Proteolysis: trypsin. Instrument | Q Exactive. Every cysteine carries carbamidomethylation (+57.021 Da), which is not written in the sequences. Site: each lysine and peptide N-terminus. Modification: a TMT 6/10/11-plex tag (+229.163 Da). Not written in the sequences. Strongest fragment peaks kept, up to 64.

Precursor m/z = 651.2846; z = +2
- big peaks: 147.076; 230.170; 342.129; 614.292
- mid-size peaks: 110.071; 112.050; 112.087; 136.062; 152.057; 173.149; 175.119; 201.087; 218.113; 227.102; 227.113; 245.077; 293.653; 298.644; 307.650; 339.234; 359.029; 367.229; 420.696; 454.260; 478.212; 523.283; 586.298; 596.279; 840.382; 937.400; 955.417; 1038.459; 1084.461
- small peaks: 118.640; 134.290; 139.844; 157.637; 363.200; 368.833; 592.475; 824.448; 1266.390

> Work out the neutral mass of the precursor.
Taking the proton mass 1.00728 off the m/z and then multiplying by 2 gives 1300.555 Da.

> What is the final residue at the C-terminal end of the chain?
Q, that is, glutamine.

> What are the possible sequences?
HSCPEDEAQ 99%

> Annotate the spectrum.
- y1, 147.076
- y2, 218.113
- b1, 367.229
- b2, 454.260
- b3, 614.292
- b5, 840.382
- b5(2+), 420.696
- b6, 955.417
- b6(2+), 478.212
- b7, 1084.461
- y2-NH3, 201.087
- b3-H2O, 596.279
- b6-H2O, 937.400
- a1, 339.234
- a3, 586.298
- int(PE), 227.102
- int(ED), 245.077
- int(PED), 342.129
- imm H, 110.071
- intact tag, 230.170

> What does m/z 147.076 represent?
You are looking at y1 at m/z 147.076, which corresponds to the last residue (Q), charge 1+.

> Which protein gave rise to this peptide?
Chromobox protein homolog 3 (CBX3, Q13185), residues 175 to 183.